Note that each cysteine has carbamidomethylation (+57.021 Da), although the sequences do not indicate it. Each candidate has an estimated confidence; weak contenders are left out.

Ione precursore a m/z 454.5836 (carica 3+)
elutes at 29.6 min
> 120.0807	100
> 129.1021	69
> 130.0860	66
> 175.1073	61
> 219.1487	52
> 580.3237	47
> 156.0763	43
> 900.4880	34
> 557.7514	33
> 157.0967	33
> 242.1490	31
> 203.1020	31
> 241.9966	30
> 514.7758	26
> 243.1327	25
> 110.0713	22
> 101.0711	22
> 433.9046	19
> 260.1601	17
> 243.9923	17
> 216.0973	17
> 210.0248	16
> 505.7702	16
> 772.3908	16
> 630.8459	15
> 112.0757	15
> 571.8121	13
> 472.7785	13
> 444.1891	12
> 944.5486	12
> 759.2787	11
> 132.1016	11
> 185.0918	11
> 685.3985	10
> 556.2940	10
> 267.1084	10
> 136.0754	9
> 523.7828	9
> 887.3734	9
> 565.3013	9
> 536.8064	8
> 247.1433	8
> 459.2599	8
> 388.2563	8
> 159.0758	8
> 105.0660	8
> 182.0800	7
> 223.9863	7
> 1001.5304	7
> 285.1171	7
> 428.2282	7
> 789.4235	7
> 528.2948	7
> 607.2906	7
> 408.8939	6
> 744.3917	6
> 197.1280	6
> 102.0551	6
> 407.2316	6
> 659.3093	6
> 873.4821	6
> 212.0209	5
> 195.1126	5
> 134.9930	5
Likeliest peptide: TTSQASREIKQL
Chance of being right: 99%
Modifications: none
Formula: C56H100N18O21
Monoisotopic mass: 1360.7310 Da
Precursor error: -1.5 ppm
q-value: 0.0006
Neutral mass: 1360.729 Da
Stretches of unproven order: A5-I9
Assigned peaks: a2 (175.1073), y10 2+ (580.3237), y2-H2O (242.1490), b2 (203.1020), y2-NH3 (243.1327), immonium Q (101.0711), y2 (260.1601), y11 2+ (630.8459), y10-NH3 2+ (571.8121), y8 2+ (472.7785), y8 (944.5486), y1 (132.1016), b2-H2O (185.0918), y9 2+ (536.8064), y3 (388.2563), y9-NH3 2+ (528.2948), immonium E (102.0551)

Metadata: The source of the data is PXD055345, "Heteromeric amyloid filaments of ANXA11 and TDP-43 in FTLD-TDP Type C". Biological source: Homo sapiens. Conditions of this sample: material: prefrontal cortex, sarkosyl-insoluble filament extract; clinical group: FTLD-TDP type C; extract: sarkosyl-insoluble, chymotrypsin digest; fraction: 1. Proteins were digested with chymotrypsin. Instrument: Q Exactive Plus; fragmentation: HCD.